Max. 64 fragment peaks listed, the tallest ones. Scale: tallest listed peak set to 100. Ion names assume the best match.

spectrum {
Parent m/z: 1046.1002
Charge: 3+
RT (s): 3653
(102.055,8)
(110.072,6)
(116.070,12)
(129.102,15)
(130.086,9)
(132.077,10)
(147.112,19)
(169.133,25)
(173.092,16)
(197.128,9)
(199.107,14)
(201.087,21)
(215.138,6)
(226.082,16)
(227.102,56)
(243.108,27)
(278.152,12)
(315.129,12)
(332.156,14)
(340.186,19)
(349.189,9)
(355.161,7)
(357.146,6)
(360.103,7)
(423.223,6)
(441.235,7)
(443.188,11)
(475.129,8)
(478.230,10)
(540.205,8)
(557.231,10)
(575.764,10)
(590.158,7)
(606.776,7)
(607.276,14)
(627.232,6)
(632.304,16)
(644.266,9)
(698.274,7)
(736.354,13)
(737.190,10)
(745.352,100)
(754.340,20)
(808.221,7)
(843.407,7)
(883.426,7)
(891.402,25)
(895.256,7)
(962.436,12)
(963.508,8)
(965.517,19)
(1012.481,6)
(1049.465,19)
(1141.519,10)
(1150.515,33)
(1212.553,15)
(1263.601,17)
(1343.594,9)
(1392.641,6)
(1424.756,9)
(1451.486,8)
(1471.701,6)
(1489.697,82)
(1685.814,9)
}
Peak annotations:
147.112  y1 +K
278.152  y2 +M
349.189  y3 +A
478.230  y4 +E
607.276  y5 +E
754.340  y6 +F
891.402  y7 +H
962.436  y8 +A
1049.465  y9 +S
1150.515  y10 +T
575.764  y10²⁺
1263.601  y11 +I
632.304  y11²⁺
1392.641  y12 +E
1489.697  y13 +P
745.352  y13²⁺
1685.814  y15 +PV
843.407  y15²⁺
201.087  b2 +AE
315.129  b3 +N
443.188  b4 +Q
557.231  b5 +N
644.266  b6 +S
1451.486  b13
129.102  y1-H2O
130.086  y1-NH3
736.354  y13-H2O²⁺
540.205  b5-NH3
627.232  b6-NH3
698.274  b7-NH3
173.092  a2
169.133  internal PV-CO
197.128  internal PV
199.107  internal PE-CO
215.138  internal IT
227.102  internal PE
243.108  internal NQ
340.186  internal PEI
360.103  internal DDE
423.223  internal PVPE
441.235  internal PEIT
475.129  internal DDED
102.055  Imm-E
110.072  Imm-H
Likeliest peptide: AENQNSAM[Oxidation]DDEDDPVPEITSAHFEEAMK
ID confidence: 0.99
Mods: oxidation on M8; Molecular formula: C128H194N34O54S2; Calculated monoisotopic mass: 3135.2921 Da; Bond coverage: 19 of 27; Organism: Drosophila melanogaster; Precursor neutral mass: 3135.279 Da; Residues the ladder does not order: A1-E2, A7-D13, P14-V15

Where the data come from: Sample from Drosophila melanogaster. Proteolytic enzyme: trypsin. The instrument in this experiment was Q Exactive; ions were fragmented by HCD.